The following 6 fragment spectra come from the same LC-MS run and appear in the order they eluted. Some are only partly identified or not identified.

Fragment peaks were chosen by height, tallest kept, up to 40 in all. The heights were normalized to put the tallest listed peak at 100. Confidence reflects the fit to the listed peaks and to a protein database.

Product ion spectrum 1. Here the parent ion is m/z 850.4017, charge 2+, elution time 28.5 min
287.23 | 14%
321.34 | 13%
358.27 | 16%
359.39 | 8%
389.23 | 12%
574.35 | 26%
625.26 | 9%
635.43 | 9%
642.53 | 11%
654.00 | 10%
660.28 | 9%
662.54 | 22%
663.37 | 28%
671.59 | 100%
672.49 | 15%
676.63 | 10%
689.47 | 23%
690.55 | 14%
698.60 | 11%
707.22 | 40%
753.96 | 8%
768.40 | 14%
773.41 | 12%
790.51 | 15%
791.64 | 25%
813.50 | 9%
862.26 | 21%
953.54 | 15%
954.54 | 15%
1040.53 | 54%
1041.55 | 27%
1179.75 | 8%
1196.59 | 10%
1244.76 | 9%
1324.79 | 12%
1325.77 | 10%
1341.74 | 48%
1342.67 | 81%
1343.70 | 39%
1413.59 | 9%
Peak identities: no ion series assigned
Peptide call: no reliable match
Neutral mass: 1698.789 Da

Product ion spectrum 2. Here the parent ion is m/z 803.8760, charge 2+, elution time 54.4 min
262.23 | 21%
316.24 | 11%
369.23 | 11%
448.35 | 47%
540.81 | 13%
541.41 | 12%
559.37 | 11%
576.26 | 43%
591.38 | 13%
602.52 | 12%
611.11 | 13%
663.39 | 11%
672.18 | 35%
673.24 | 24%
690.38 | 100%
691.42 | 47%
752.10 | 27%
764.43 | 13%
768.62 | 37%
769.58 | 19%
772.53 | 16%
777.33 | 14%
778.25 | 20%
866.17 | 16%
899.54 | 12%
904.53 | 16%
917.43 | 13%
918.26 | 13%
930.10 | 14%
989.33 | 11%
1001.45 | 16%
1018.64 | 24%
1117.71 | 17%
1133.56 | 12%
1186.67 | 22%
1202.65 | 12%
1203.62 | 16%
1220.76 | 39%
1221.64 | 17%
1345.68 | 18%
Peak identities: {"262.23": "y2", "448.35": "y3", "576.26": "y4", "690.38": "y5", "904.53": "y7", "1018.64": "y8", "1133.56": "y9", "1220.76": "y10", "611.11": "y10^2", "316.24": "b3", "917.43": "b9", "1345.68": "b12", "559.37": "y4-NH3", "1202.65": "y10-H2O", "1203.62": "y10-NH3", "369.23": "b4-H2O", "899.54": "b9-H2O", "691.42": "y5 M+1", "1221.64": "y10 M+1"}
Peptide call: DLSASDNTLNQWSR - 0.99
Formula: C66H103N21O26; Neutral mass: 1605.737 Da; Order taken from the database: D1-S3, T8-L9, S13-R14

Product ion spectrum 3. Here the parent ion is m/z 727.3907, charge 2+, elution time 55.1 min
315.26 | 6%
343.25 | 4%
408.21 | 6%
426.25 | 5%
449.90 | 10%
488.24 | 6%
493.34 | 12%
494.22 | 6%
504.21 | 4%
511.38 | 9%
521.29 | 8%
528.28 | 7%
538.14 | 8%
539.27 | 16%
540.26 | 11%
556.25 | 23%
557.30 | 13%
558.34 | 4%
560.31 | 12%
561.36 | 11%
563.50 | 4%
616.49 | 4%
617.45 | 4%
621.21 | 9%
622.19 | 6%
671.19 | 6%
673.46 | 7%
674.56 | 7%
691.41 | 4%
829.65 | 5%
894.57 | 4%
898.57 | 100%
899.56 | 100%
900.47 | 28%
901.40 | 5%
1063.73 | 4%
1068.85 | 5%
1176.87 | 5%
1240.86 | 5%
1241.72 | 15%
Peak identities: {"560.31": "y5", "673.46": "y6", "898.57": "y8", "449.90": "y8^2", "563.50": "y11^2", "1240.86": "y12", "621.21": "y12^2", "556.25": "b6", "894.57": "b9", "426.25": "b5-NH3", "538.14": "b6-H2O", "539.27": "b6-NH3", "528.28": "a6"}
Peptide call: NVN(+0.98)GGIPQLGSLQR - 0.65; or something else - 0.35
Neutral mass: 1452.767 Da

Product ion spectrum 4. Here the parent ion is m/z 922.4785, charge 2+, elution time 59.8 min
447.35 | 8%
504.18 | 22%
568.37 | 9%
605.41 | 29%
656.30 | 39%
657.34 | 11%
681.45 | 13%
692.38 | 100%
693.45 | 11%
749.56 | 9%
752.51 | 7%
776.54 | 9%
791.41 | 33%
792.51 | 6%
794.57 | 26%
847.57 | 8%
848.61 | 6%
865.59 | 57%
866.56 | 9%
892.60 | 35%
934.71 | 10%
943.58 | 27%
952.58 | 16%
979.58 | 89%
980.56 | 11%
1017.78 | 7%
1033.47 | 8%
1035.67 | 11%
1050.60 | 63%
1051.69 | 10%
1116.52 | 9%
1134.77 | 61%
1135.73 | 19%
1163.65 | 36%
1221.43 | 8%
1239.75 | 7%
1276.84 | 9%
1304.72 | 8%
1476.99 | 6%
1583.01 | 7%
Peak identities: {"447.35": "y4", "504.18": "y5", "605.41": "y6", "692.38": "y7", "791.41": "y8", "892.60": "y9", "979.58": "y10", "1050.60": "y11", "1163.65": "y12", "1276.84": "y13", "1476.99": "y15", "568.37": "b7", "681.45": "b8", "794.57": "b9", "865.59": "b10", "952.58": "b11", "1239.75": "b14", "1583.01": "b18", "776.54": "b9-H2O", "847.57": "b10-H2O", "934.71": "b11-H2O", "1035.67": "b12-H2O", "1134.77": "b13-H2O", "693.45": "y7 M+1", "792.51": "y8 M+1", "866.56": "b10 M+1", "980.56": "y10 M+1", "1051.69": "y11 M+1", "1135.73": "b13-H2O M+1"}
Peptide call: AGPAAAELLASTVSTGGQSR - 0.99
Formula: C76H130N24O29; Neutral mass: 1842.942 Da; Order taken from the database: A1-A5, A6-E7, G17-Q18, S19-R20

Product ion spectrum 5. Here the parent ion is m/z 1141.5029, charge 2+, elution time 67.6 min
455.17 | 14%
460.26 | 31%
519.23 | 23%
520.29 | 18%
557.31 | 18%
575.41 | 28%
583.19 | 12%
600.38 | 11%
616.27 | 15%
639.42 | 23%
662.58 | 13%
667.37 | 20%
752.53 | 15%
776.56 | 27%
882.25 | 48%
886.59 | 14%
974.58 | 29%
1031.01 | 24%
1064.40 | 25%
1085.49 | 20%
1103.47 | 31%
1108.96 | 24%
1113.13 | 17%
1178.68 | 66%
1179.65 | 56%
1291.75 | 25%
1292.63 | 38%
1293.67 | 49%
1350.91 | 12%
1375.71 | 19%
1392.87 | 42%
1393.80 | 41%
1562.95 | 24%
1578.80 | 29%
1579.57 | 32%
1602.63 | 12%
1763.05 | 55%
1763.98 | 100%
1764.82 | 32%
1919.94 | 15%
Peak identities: {"460.26": "y4", "575.41": "y5", "662.58": "y6", "776.56": "y7", "1064.40": "y9", "1292.63": "y11", "1579.57": "y13", "1763.98": "y15", "882.25": "y15^2", "1113.13": "y19^2", "519.23": "b5", "616.27": "b6", "1103.47": "b10", "557.31": "y5-H2O", "886.59": "y8-H2O", "1375.71": "y12-H2O", "1085.49": "b10-H2O", "1602.63": "b14-H2O", "1764.82": "y15 M+1"}
Peptide call: GM(+15.99)GAWPSWTLN(+0.98)C(+57.02)QNSDTLAR - 0.85; or GM(+15.99)GAWPSWTLNC(+57.02)QNSDTLAR as its M+1 isotope - 0.05
Formula: C96H144N28O33S2; Neutral mass: 2280.991 Da; Order taken from the database: M2-W5, W8-T9, C12-Q13, T17-R20

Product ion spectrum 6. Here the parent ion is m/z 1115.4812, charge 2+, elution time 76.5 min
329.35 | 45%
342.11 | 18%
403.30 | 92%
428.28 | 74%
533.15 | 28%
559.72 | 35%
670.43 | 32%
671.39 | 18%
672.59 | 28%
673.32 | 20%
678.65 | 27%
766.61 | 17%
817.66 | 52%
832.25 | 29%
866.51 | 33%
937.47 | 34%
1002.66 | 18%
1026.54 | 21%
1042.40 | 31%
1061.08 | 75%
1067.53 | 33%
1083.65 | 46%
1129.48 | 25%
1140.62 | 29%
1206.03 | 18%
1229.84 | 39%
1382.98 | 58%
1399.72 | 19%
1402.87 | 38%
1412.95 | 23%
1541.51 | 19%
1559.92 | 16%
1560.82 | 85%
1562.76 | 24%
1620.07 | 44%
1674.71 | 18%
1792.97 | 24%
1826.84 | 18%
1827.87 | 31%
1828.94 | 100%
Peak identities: {"403.30": "y3", "670.43": "y6", "1002.66": "y9", "1140.62": "b9", "1399.72": "b12", "1559.92": "b13", "1826.84": "b16", "1541.51": "b13-H2O", "671.39": "y6 M+1"}
Peptide call: DC(+57.02)VFC(+57.02)ELTDSATC(+57.02)PGIPMR as its M+1 isotope - 0.30; or something else - 0.70
Neutral mass: 2228.948 Da (M+1 peak)

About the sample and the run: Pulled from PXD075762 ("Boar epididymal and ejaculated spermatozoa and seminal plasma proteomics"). Sampled organism(s): Sus scrofa domesticus. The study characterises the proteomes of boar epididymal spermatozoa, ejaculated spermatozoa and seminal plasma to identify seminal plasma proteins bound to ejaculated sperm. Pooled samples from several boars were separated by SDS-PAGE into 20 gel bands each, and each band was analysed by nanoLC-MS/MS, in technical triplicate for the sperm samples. SDS protein extraction, SDS-PAGE (4-20%) cut into 20 bands, in-gel digestion, C18 zip-tip cleanup; nanoLC (PepMap C18 50 cm, 90 min gradient) on LTQ Orbitrap Velos, positive DDA top-20 CID. Conditions of this sample: strain: Pietrain; material: epididymal spermatozoa; health: mature fertile; fraction: gel band 18; extract: SDS extraction, SDS-PAGE in-gel tryptic digest. Digestion of the proteins employed trypsin. Instrument: LTQ Orbitrap Velos (fragmentation by CID). Expect fragment mass errors of up to 0.5 m/z.